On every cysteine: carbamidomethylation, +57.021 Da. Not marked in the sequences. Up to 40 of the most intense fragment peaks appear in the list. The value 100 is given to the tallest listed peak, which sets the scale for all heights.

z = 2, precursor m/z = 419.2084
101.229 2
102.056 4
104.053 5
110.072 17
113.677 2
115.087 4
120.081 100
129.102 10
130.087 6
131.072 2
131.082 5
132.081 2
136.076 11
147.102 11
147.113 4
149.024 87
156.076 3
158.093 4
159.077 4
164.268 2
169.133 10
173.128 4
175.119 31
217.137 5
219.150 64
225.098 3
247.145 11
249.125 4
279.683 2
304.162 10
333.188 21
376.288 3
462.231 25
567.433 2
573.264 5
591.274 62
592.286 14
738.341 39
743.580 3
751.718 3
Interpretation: VFEEGTR
ID confidence: secure
Molecular formula: C36H56N10O13; Calculated mass: 836.4028 Da; Precursor mass error: -0.7 ppm; Bond coverage: 5 of 6; Residues whose order the peaks leave open: G5-T6
Peaks accounted for:
101.229 2 n/a
102.056 4 E immonium
104.053 5 n/a
110.072 17 n/a
113.677 2 n/a
115.087 4 n/a
120.081 100 F immonium
129.102 10 n/a
130.087 6 n/a
131.072 2 n/a
131.082 5 internal GT-CO
132.081 2 n/a
136.076 11 n/a
147.102 11 n/a
147.113 4 n/a
149.024 87 n/a
156.076 3 n/a
158.093 4 y1-NH3
159.077 4 internal GT
164.268 2 n/a
169.133 10 n/a
173.128 4 n/a
175.119 31 y1
217.137 5 n/a
219.150 64 a2
225.098 3 n/a
247.145 11 b2
249.125 4 n/a
279.683 2 n/a
304.162 10 n/a
333.188 21 y3
376.288 3 n/a
462.231 25 y4
567.433 2 n/a
573.264 5 y5-H2O
591.274 62 y5
592.286 14 n/a
738.341 39 y6
743.580 3 n/a
751.718 3 n/a

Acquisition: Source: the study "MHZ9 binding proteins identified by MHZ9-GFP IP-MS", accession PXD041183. Species sampled: Oryza sativa. Sample conditions: material: etiolated seedlings; treatment: ethylene; dose: 10 μL/L; time: 8 h ethylene, 2-day-old seedlings; extract: GFP-Trap immunoprecipitation. Proteolysis: trypsin. The instrument was Q Exactive.